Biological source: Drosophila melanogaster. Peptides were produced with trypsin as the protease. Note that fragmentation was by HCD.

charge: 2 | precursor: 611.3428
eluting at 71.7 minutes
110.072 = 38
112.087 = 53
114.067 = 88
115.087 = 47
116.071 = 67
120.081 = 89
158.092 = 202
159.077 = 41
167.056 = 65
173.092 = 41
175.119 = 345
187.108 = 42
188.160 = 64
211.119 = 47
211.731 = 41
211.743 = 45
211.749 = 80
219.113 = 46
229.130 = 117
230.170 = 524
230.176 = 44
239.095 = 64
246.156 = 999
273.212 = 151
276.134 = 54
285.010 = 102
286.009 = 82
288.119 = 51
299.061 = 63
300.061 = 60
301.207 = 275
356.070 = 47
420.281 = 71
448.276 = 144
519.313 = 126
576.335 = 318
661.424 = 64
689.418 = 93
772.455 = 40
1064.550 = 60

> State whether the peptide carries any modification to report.
Yes, list a TMT 6/10/11-plex tag on the N-terminus.

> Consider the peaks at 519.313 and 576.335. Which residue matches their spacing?
Difference 57.022, in line with glycine (G) (residue mass 57.021).

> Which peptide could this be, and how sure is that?
#1 (+229.16)-AFAGLTADAR	99%

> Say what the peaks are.
112.087 (Imm-R-NH3), 120.081 (Imm-F), 158.092 (y(1)-NH3), 173.092 (internal TA), 175.119 (y(1)), 219.113 (internal FA), 229.130 (y(2)-NH3), 230.170 (whole tag), 246.156 (y(2)), 273.212 (a(1)), 276.134 (internal FAG), 288.119 (internal TAD), 301.207 (b(1)), 420.281 (a(2)), 448.276 (b(2)), 519.313 (b(3)), 576.335 (b(4)), 661.424 (a(5)), 689.418 (b(5)), 772.455 (b(6)-H2O)

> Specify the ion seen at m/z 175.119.
The m/z 175.119 peak is y(1), meaning the last residue (R), charge 1+.

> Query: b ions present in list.
b1, b2, b3, b4 and b5.

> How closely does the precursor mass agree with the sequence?
The theoretical m/z is 611.3431, which gives an error of -0.5 ppm.